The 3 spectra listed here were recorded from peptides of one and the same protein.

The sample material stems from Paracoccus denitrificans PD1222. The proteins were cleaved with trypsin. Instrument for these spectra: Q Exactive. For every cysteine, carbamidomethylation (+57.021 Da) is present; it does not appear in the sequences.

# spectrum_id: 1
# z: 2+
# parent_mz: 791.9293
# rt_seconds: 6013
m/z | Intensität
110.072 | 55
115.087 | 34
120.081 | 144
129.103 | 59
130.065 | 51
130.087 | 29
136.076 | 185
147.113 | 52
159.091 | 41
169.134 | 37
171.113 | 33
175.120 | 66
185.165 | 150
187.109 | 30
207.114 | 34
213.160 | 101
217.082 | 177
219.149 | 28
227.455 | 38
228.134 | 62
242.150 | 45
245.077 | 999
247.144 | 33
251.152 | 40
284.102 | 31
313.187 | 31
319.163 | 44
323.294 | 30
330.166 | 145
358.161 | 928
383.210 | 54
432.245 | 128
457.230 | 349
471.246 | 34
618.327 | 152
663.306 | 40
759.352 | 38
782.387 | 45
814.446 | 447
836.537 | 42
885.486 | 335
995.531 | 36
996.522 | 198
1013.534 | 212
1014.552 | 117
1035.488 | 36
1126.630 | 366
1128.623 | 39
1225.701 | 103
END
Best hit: DEIVIQAPVWLGDK
Reliability: 99%
Fragment matches:
b2	245.077
b3	358.161
y7	814.446
y10	1126.630
b4	457.230
y8	885.486
y9	1013.534
y9-NH3	996.522
a2	217.082
y5	618.327
int. IV-CO	185.165
a3	330.166
y4	432.245
y11	1225.701
int. IV	213.160
y1-H2O	129.103
int. PVW	383.210
y1	147.113
int. IQ	242.150
y3	319.163
Imm-W	159.091
y9-H2O	995.531
int. LG	171.113
int. IQA	313.187
y1-NH3	130.087

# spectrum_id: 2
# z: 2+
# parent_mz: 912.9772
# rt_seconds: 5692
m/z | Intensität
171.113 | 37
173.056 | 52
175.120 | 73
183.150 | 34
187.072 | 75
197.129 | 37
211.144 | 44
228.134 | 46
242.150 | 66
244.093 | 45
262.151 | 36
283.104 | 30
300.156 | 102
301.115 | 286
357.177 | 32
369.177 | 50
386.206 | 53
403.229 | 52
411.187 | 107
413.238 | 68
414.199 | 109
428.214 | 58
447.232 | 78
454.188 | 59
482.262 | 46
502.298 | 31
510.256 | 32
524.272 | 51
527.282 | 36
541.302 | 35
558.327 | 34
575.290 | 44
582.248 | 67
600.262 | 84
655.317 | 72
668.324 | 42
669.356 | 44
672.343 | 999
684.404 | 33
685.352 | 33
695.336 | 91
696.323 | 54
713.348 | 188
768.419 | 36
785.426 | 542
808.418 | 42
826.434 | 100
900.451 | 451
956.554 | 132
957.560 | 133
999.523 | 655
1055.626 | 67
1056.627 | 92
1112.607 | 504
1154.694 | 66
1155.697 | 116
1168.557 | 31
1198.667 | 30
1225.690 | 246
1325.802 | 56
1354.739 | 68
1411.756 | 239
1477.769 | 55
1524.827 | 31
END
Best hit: GDQLGELIVDIPGAGQSR
Reliability: 99%
Fragment matches:
y7	672.343
y10	999.523
y8	785.426
y11	1112.607
y9	900.451
b3	301.115
y12	1225.690
y14	1411.756
b7	713.348
b4	414.199
int. LGE	300.156
b8	826.434
b7-H2O	695.336
b6	600.262
y4	447.232
int. GE	187.072
y1	175.120
y7-NH3	655.317
y13	1354.739
int. LGEL	413.238
b6-H2O	582.248
int. QL	242.150
int. QLGE	428.214
b7-NH3	696.323
a4	386.206
b2	173.056
int. DQ	244.093
y6	575.290
int. IP	211.144
y13-NH3++	669.356
b8-H2O	808.418
int. LG	171.113
y2	262.151
int. IP-CO	183.150
a7	685.352
int. DQL	357.177
y15	1524.827
b3-H2O	283.104

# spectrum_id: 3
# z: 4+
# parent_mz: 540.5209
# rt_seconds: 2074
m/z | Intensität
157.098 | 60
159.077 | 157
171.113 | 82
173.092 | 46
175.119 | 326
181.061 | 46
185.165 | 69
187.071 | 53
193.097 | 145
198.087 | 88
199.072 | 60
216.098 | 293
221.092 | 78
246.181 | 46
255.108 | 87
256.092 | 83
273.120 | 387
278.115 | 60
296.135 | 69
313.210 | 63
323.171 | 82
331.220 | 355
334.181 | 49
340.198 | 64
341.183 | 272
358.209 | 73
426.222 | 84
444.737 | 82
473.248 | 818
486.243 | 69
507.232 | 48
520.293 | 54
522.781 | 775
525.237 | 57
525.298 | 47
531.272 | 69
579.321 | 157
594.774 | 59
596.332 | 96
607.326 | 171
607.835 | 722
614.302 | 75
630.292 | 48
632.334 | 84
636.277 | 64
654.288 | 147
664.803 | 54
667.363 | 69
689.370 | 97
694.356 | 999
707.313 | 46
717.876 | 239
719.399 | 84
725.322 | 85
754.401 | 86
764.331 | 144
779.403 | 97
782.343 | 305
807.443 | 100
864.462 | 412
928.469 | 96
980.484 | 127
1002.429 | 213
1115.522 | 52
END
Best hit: TGHTQEAGYGLVGSAVQGDRR
Reliability: 99%
Fragment matches:
y9++	473.248
y10++	522.781
y12++	607.835
y2	331.220
y1	175.119
b8	782.343
int. GSA	216.098
y14++	717.876
b10	1002.429
b2	159.077
y11++	579.321
b6	654.288
int. GY-CO	193.097
b8-H2O	764.331
y13++	689.370
y9-NH3	928.469
int. GSA-H2O	198.087
b7	725.322
y8++	444.737
int. GL	171.113
int. GY	221.092
y5-NH3	614.302
b3	296.135
y4-NH3	486.243
b6-H2O	636.277
y2-H2O	313.210
int. GYG	278.115
int. VG	157.098
b5	525.237
b11	1115.522
b5-H2O	507.232
b7-H2O	707.313

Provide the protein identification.
serine-type D-Ala-D-Ala carboxypeptidase (Pden_2143, A1B3Z1).

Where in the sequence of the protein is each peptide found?
TGHTQEAGYGLVGSAVQGDRR (222-242), DEIVIQAPVWLGDK (280-293), GDQLGELIVDIPGAGQSR (333-350).

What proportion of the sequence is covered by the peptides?
In residues: 53 of 385, or 14%.